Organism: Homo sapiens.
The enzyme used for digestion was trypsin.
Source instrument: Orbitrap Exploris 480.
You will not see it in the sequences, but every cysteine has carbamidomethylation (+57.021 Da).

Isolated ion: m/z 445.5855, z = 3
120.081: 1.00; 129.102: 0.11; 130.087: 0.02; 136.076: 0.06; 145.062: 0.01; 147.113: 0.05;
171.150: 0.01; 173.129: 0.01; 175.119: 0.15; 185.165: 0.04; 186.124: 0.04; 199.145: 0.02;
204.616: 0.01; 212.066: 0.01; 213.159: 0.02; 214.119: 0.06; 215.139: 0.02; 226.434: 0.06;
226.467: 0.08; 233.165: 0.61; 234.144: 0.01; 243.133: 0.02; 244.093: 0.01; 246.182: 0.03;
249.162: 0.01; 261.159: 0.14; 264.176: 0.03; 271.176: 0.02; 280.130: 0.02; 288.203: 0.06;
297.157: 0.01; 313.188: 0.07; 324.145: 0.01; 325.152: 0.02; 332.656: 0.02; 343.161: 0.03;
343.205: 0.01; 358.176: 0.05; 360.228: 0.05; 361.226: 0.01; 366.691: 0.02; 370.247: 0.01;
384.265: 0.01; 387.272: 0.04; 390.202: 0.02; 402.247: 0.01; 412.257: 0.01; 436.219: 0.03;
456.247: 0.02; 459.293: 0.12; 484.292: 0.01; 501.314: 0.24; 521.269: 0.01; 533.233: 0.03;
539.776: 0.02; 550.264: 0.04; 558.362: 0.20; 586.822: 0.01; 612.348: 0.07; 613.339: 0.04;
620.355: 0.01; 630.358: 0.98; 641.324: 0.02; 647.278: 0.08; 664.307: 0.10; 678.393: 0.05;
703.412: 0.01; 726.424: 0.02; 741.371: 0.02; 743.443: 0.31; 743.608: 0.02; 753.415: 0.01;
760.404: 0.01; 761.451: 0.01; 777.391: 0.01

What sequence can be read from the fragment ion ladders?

Neutral precursor mass: 1333.735 Da, from m/z 445.5855 at charge 3+.

y ions in order from the C-terminus, measured from water plus a proton (19.018):
y1 147.113: +128.095 = K
y2 246.182: +99.069 = V
y3 360.228: +114.046 = N
y4 459.293: +99.065 = V
y5 558.362: +99.069 = V
How far from the last y ion to MH+? 776.38 = a gap, not read here

Stepping through the b ions from the N-terminus, beginning from a proton (1.007):
b2 186.124: +185.117 = maybe G + K; order not shown
b4 436.219: +250.095 = maybe S + Y; order not shown
b5 550.264: +114.045 = N
b6 664.307: +114.043 = N
b7 777.391: +113.084 = L/I

Reading, N- to C-terminus: <185.117><250.095>NNLVVNVK (unresolved stretches are given as masses). L stands for leucine or isoleucine, which have the same mass.

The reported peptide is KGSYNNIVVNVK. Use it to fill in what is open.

KG accounts for the 185.117 gap (calc. 185.116).
SY accounts for the 250.095 gap (calc. 250.095).
Calculated mass 1333.735 Da; observed 1333.735 Da.

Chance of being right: 99%
Marked peaks: 129.102 [y1-H2O]; 130.087 [y1-NH3]; 136.076 [immonium Y]; 147.113 [y1]; 186.124 [b2]; 246.182 [y2]; 324.145 [b6-NH3 2+]; 332.656 [b6 2+]; 360.228 [y3]; 436.219 [b4]; 459.293 [y4]; 533.233 [b5-NH3]; 550.264 [b5]; 558.362 [y5]; 647.278 [b6-NH3]; 664.307 [b6]; 777.391 [b7]